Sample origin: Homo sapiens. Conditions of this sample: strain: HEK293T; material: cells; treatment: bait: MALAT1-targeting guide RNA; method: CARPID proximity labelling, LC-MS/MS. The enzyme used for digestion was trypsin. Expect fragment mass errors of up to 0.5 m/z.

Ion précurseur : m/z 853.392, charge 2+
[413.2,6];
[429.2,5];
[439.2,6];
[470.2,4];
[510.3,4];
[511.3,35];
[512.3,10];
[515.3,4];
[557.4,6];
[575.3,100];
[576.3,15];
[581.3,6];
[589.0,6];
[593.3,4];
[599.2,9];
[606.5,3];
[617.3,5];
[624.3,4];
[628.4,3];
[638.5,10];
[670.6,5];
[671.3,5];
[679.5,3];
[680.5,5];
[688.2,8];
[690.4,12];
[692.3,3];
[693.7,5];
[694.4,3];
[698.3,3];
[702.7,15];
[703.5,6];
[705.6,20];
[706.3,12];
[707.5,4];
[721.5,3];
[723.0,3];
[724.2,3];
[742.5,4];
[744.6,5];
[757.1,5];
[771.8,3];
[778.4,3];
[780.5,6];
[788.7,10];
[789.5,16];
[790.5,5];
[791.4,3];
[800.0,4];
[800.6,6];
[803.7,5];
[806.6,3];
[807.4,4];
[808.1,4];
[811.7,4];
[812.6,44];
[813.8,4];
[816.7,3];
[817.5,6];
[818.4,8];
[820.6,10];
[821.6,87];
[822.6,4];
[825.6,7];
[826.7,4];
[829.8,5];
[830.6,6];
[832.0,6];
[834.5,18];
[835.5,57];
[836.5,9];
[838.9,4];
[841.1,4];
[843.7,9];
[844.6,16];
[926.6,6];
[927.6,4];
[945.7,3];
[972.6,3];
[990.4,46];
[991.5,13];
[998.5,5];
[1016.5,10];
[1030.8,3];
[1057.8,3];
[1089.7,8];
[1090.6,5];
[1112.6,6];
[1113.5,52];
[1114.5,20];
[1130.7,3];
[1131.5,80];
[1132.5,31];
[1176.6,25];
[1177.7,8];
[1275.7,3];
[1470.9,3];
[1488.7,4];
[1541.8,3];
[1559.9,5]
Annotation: 575.3 [y5] | 690.4 [y6] | 990.4 [y8] | 1176.6 [y10] | 1275.7 [y11] | 638.5 [y11(2+)] | 702.7 [y12(2+)] | 617.3 [b6] | 1016.5 [b9] | 1131.5 [b10] | 1488.7 [b13] | 413.2 [b4-H2O] | 599.2 [b6-H2O] | 698.3 [b7-H2O] | 998.5 [b9-H2O] | 1113.5 [b10-H2O] | 835.5 [b8-H2O or y7-H2O] | 844.6 [parent-H2O(2+)] | 576.3 [y5 13C] | 991.5 [y8 13C] | 1132.5 [b10 13C] | 1177.7 [y10 13C]
Candidates:
1. Q[Deamidated]GDEVSVHYDPM[Oxidation]IAK (0.90)
Mods: deamidation on Q1 and oxidation on M12 | Elemental formula: C73H112N18O27S | Calculated monoisotopic mass: 1704.7665 Da | Bond coverage: 8 of 14 | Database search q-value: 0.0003 | Species: Homo sapiens | Stretches of unproven order: Q1-D3, H8-Y9, P11-I13, A14-K15